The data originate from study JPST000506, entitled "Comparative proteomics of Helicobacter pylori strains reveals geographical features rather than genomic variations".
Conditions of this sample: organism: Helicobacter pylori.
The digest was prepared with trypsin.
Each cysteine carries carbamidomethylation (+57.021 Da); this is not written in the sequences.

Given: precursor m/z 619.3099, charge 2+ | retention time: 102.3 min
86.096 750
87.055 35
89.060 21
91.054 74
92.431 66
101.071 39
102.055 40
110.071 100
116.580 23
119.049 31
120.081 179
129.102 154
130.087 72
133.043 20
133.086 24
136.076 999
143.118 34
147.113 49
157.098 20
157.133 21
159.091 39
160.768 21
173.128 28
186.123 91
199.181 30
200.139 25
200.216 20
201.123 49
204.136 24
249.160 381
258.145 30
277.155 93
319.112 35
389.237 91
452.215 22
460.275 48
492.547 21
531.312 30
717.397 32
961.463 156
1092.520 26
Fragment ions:
147.113,y1 +K
389.237,y3 +LE
460.275,y4 +A
531.312,y5 +A
717.397,y6 +W
961.463,y8 +DE
277.155,b2 +YL
129.102,y1-H2O
130.087,y1-NH3
258.145,y2-H2O
249.160,a2
86.096,imm. L/I
102.055,imm. E
136.076,imm. Y
159.091,imm. W
Rank 1: YLDEWAALEK (confidence 99%)
PTMs: none | Mass error: +2.1 ppm | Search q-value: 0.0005 | Source protein: Glutamate--tRNA ligase (gltX, A0AAE7P983) | Residues: 117-126 | Taxon: Helicobacter pylori | Observed mass: 1236.605 Da